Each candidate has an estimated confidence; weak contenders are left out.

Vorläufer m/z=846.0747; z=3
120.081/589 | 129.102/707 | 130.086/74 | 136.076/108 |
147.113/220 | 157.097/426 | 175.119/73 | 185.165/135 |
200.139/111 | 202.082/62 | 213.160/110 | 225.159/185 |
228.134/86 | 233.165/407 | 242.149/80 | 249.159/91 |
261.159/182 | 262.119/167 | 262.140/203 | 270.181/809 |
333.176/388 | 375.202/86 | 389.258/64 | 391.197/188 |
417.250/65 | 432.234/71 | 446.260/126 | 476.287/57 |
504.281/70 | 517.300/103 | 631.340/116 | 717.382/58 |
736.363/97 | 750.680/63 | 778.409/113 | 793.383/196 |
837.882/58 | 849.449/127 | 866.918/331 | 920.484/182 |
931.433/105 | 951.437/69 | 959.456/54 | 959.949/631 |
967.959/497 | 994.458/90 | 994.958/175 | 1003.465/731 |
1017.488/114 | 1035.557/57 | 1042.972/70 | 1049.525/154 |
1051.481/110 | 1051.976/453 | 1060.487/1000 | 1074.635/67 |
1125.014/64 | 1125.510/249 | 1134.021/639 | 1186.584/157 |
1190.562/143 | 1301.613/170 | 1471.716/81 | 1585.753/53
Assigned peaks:
imm F 120.081
a2 129.102
y1-NH3 130.086
y1 147.113
b2 157.097
VL-CO internal 185.165
NS internal 202.082
VL internal 213.160
LF-CO internal 233.165
LF internal 261.159
FN internal 262.119
y2 262.140
b3 270.181
y3 333.176
LFN internal 375.202
b4 417.250
y4 446.260
y5 517.300
y6 631.340
y14^2+ 736.363
y7 778.409
y15^2+ 793.383
y8 849.449
y16^2+ 866.918
y9 920.484
y17^2+ 931.433
y18-NH3^2+ 951.437
y18^2+ 959.949
y19-H2O^2+ 994.458
y19-NH3^2+ 994.958
y19^2+ 1003.465
y10 1049.525
y20-H2O^2+ 1051.481
y20-NH3^2+ 1051.976
y20^2+ 1060.487
y21-H2O^2+ 1125.014
y21-NH3^2+ 1125.510
y21^2+ 1134.021
y11 1186.584
y22^2+ 1190.562
y12 1301.613
y14 1471.716
y15 1585.753
Suggested sequence: GVLFNSGEFNGLDHEAAFNAIADK
ID confidence: 0.99
Chemical formula: C113H166N30O37; Theoretical neutral mass: 2535.2030 Da; Share of listed intensity explained: 83%; Bonds covered: 21 of 23; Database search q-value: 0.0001; Observed mass: 2535.202 Da; Order not shown by the fragments: G1-V2, G11-L12

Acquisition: Proteins were digested with trypsin. The fragmentation method was HCD, and the measurements were made on Orbitrap Exploris 480.